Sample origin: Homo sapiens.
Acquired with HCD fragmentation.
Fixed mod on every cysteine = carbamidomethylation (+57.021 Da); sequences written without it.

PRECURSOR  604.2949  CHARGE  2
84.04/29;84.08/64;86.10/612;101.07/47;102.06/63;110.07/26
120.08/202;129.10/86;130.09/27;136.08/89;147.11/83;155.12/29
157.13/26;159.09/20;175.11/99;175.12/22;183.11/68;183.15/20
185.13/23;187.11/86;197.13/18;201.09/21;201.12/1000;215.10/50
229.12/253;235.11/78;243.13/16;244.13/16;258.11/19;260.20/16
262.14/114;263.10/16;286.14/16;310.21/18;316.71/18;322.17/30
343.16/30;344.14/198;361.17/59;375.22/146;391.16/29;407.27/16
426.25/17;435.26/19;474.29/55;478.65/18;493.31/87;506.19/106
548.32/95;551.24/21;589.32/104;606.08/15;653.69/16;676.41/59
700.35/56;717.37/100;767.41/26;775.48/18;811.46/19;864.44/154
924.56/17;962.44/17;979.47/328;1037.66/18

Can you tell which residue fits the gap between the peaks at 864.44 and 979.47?
The interval measures 115.03 and matches aspartate (D), residue mass 115.03.

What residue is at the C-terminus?
Lysine [K].

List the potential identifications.
1. N(deam)LDFQDVLDK, probability 99%

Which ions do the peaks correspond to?
84.04: imm(Q-NH3); 84.08: imm(K-NH3); 86.10: imm(L/I); 101.07: imm(Q); 120.08: imm(F); 129.10: y1-H2O+; 130.09: y1-NH3+; 147.11: y1+; 187.11: internal-DV-CO; 201.12: a2+; 215.10: internal-DV; 229.12: b2+; 235.11: internal-DF-CO; 244.13: y2-H2O+; 262.14: y2+; 263.10: internal-DF; 343.16: internal-QDV; 344.14: b3+; 375.22: y3+; 391.16: internal-DFQ; 474.29: y4+; 506.19: internal-DFQD; 589.32: y5+; 700.35: y6-NH3+; 717.37: y6+; 864.44: y7+; 962.44: y8-NH3+; 979.47: y8+

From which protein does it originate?
RNA-splicing ligase RtcB homolog (RTCB, Q9Y3I0), residues 442 to 451.

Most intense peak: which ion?
The ion a2+ accounts for m/z 201.12: the first 2 residues (NL), charge 1+, minus CO.

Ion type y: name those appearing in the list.
y1, y2, y3, y4, y5, y6, y7 and y8.